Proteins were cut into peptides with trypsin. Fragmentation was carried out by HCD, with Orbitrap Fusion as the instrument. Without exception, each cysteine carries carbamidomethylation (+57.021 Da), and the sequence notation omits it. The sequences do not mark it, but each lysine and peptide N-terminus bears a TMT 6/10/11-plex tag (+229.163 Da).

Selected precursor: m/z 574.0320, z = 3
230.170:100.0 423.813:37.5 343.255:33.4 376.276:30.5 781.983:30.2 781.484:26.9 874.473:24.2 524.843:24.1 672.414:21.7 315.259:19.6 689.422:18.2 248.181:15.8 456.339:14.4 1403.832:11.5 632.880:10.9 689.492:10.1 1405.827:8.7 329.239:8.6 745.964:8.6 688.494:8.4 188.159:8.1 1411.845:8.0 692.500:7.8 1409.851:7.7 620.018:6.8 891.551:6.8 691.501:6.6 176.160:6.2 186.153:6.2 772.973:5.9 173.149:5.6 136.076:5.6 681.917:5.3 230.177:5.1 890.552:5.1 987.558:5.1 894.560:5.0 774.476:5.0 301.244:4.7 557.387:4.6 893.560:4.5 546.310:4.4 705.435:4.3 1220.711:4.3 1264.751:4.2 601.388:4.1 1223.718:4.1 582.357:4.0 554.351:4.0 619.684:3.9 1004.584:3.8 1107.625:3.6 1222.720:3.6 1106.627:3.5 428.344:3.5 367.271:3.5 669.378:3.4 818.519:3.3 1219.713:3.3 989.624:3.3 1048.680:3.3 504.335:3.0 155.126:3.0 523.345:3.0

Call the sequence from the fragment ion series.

From precursor m/z 574.0320 and charge 3+, the neutral mass comes to 1719.074 Da.

The y series goes from the C-terminus, and its starting value is water plus a proton (19.018):
y1 376.276: +357.258 = K(+229.16)
y 1048.680: +672.404 = unidentified residues
y 1264.751: +216.071 = a gap (could be D + T, or E + S, in either order)
Mass difference, last y ion to MH+: 455.33 = tentatively L/I + L/I, after taking off the terminal +229.16

b ladder as read from the N-terminus, with a proton (1.007) as the base:
b1 343.255: +342.248 = L/I with the terminal +229.16
b2 456.339: +113.084 = L/I
b3 557.387: +101.048 = T
b4 672.414: +115.027 = D
b6 874.473: +202.059 = a gap (could be A + M, or D + S, in either order)
b7 987.558: +113.085 = L/I
Delta (MH+ - H2O - last b): 714.51 = tentatively K(+229.16) + K(+229.16)

Across the two ladders, b 987.558 to the complement of y 376.276: 357.25 = K(+229.16)

What the steps support is LLTD<202.059>LKK; they leave the rest open. Read L as L or I.

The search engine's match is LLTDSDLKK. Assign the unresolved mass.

The gap of 202.059 is SD, calculated 202.059.
Its calculated mass is 1719.075 Da, and the precursor gives 1719.074.

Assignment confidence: 0.99
Ions assigned:
376.28	y1 +K
367.27	y2++ +K
423.81	y3++ +L
1048.68	y5 +SD
524.84	y5++
582.36	y6++ +D
1264.75	y7 +T
632.88	y7++
689.42	y8++ +L
343.26	b1 +L
456.34	b2 +L
557.39	b3 +T
672.41	b4 +D
874.47	b6 +SD
987.56	b7 +L
315.26	a1
428.34	a2
230.17	intact tag